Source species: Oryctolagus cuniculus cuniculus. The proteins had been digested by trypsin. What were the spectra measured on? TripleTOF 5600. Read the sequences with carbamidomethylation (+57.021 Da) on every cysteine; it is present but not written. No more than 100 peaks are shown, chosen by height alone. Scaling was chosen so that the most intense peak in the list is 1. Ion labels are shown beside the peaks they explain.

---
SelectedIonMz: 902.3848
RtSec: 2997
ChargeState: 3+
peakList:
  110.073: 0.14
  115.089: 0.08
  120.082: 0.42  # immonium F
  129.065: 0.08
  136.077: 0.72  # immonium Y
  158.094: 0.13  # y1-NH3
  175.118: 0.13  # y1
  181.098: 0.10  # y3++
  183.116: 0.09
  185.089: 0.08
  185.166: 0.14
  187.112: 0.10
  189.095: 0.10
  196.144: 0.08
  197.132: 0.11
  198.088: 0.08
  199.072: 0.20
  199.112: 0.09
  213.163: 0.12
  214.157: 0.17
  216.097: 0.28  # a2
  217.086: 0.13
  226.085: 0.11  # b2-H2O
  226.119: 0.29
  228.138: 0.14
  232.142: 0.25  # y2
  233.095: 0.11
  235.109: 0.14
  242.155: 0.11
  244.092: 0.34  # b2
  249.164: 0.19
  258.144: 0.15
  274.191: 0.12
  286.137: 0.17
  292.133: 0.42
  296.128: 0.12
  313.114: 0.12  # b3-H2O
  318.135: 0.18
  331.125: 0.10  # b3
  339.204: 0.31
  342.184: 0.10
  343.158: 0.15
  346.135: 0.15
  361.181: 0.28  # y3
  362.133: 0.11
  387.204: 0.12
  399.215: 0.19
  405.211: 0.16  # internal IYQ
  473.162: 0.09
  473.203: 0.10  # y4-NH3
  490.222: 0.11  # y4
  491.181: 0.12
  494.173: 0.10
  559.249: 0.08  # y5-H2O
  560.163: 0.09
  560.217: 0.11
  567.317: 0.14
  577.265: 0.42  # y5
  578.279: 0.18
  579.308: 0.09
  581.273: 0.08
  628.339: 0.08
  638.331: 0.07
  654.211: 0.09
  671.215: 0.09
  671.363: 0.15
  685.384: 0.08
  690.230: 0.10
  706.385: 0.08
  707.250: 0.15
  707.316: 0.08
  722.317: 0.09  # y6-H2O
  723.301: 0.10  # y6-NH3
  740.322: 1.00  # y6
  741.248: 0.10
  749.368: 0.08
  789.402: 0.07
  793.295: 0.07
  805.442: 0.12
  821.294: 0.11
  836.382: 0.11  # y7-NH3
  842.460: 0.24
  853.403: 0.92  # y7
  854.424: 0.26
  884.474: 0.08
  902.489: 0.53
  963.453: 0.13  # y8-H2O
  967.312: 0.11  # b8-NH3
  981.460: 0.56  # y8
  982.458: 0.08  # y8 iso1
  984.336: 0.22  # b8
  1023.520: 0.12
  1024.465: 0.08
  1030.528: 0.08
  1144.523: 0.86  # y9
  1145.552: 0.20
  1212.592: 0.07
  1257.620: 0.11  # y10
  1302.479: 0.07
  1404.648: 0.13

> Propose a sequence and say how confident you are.
NESCSENYTTDFIYQLYSEEGR
Confidence in the match: very high

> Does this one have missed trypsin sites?
No missed sites.